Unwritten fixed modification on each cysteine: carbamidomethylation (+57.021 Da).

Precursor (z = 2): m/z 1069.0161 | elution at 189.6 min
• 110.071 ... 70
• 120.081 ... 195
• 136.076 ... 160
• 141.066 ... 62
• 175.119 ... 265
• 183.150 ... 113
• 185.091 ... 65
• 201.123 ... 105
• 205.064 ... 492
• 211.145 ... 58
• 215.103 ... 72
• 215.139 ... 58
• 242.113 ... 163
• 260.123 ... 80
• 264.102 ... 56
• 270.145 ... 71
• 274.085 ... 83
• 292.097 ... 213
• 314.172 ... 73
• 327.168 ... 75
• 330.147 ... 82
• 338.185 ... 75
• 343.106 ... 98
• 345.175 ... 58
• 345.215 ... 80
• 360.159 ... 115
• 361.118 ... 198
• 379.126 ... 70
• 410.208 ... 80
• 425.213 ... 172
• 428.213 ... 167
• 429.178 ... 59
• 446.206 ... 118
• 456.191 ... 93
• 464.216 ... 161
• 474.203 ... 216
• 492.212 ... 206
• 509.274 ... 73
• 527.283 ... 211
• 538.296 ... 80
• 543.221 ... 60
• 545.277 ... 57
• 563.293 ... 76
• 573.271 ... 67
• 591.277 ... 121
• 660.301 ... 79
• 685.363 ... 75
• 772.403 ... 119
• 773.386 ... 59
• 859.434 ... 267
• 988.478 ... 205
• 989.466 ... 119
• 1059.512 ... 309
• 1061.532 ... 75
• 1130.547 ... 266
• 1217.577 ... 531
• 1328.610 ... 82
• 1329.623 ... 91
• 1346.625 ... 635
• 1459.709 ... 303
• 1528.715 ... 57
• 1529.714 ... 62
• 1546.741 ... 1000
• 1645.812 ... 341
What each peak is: 175.119 = y1, 338.185 = y2, 425.213 = y3, 538.296 = y4, 685.363 = y5, 772.403 = y6, 859.434 = y7, 988.478 = y8, 1059.512 = y9, 1130.547 = y10, 1217.577 = y11, 1346.625 = y12, 1459.709 = y13, 1546.741 = y14, 1645.812 = y15, 205.064 = b2, 292.097 = b3, 379.126 = b4, 492.212 = b5, 591.277 = b6, 1328.610 = y12-H2O, 1528.715 = y14-H2O, 1529.714 = y14-NH3, 141.066 = b2-CH4SO, 274.085 = b3-H2O, 361.118 = b4-H2O, 428.213 = b5-CH4SO, 474.203 = b5-H2O, 527.283 = b6-CH4SO, 573.271 = b6-H2O, 660.301 = b7-H2O, 773.386 = b8-H2O, 989.466 = b10-H2O, 264.102 = a3, 464.216 = a5, 201.123 = int. SL, 345.175 = int. GSSL, 120.081 = F immonium, 136.076 = Y immonium, 1329.623 = y12-H2O iso1
Best hit: M[+15.9949]GSSLVSIESAAESSFLSYR - 99%
Modifications: oxidation on M1
Precursor error: +6.1 ppm
Backbone bonds with an ion: 18 of 19
Source protein: Macrophage mannose receptor 1 (MRC1, P22897)
Species: Homo sapiens
Order not shown by the fragments: M1-G2

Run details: organism=Homo sapiens. Protease used: trypsin. Acquired with HCD fragmentation.